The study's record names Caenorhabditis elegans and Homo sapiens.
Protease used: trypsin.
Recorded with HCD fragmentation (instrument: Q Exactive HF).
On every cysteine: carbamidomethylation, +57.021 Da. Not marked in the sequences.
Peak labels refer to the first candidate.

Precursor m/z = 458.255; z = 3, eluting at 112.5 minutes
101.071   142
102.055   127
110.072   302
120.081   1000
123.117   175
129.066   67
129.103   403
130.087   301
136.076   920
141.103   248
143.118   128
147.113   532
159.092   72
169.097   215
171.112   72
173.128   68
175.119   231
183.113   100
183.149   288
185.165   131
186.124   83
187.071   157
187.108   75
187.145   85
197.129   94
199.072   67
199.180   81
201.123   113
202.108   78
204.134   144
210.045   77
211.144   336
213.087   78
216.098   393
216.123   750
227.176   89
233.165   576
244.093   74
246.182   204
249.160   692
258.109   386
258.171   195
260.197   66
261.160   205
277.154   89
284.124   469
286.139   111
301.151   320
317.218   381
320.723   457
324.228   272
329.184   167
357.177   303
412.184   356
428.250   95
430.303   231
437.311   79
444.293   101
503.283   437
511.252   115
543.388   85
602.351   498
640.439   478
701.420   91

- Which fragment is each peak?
  147.113 (y1), 246.182 (y2), 317.218 (y3), 503.283 (y5), 602.351 (y6), 701.420 (y7), 261.160 (b2), 129.103 (y1-H2O), 130.087 (y1-NH3), 428.250 (y4-H2O), 233.165 (a2), 258.109 (internal GEA), 284.124 (internal PAD), 286.139 (internal VGE), 357.177 (internal VGEA), 412.184 (internal PADQ), 511.252 (internal PADQV), 101.071 (Imm-Q), 102.055 (Imm-E), 120.081 (Imm-F)

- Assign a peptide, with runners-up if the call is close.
  IFPADQVVGEAVK [firm, 99%]

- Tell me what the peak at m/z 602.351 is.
  The peak at m/z 602.351 comes from y6, that is, the last 6 residues (VGEAVK), charge 1+.

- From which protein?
  Probable enoyl-CoA hydratase, mitochondrial (ech-6, P34559, Caenorhabditis elegans), residues 210 to 222.

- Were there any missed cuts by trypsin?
  The peptide contains none.